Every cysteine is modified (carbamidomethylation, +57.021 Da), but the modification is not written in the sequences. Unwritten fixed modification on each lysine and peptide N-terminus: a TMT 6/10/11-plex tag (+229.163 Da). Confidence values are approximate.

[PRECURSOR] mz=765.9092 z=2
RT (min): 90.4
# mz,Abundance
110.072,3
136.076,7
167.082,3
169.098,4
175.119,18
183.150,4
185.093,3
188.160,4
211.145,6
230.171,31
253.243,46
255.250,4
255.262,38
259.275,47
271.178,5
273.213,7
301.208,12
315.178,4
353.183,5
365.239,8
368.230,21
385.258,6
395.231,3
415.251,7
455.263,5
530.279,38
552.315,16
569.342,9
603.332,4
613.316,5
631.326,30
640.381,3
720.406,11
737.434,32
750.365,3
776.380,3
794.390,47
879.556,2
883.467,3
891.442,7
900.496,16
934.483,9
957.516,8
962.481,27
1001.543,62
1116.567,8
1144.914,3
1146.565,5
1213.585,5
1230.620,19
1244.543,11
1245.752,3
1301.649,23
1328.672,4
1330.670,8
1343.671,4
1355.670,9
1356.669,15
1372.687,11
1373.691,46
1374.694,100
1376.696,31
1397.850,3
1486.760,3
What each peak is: y1 +R 175.119 | y3 +PL 385.258 | y5 +PS 569.342 | y6 +A 640.381 | y7 +P 737.434 | y8 +Y 900.496 | y9 +T 1001.543 | y10 +D 1116.567 | y11 +N 1230.620 | b1 +A 301.208 | b2 +N 415.251 | b3 +D 530.279 | b4 +T 631.326 | b5 +Y 794.390 | b6 +P 891.442 | b7 +A 962.481 | b9 +PS 1146.565 | y2-NH3 271.178 | y3-NH3 368.230 | y4-NH3 455.263 | y5-NH3 552.315 | y7-NH3 720.406 | y8-NH3 883.467 | y11-NH3 1213.585 | b4-H2O 613.316 | b5-H2O 776.380 | a1 273.213 | a4 603.332 | a7 934.483 | internal PS-H2O 167.082 | internal PA 169.098 | internal PL-CO 183.150 | internal PS 185.093 | internal PL 211.145 | internal PAPS 353.183 | internal PSPL 395.231 | imm. Y 136.076 | intact tag 230.171
Top hit: ANDTYPAPSPLR
Probability correct: 0.99
Modified residues: only the fixed ones
Explained intensity: 53%
Backbone bonds with an ion: 9 of 11
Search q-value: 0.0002
Protein: Tektin (MGAL_10B026084, A0A8B6GHQ1)
Taxon: Mytilus galloprovincialis
Precursor neutral mass: 1529.804 Da

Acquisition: The material is from Mytilus galloprovincialis. Sample details: run type: fraction series; material: gills; mixed conditions: control, solvent control (acetone) and TDCPP 10 µg/L at 7 and 28 days; extract: high pH reversed-phase peptide fraction; fraction: fraction 7. Digestion enzyme: trypsin. Instrument of acquisition: LTQ Orbitrap Elite.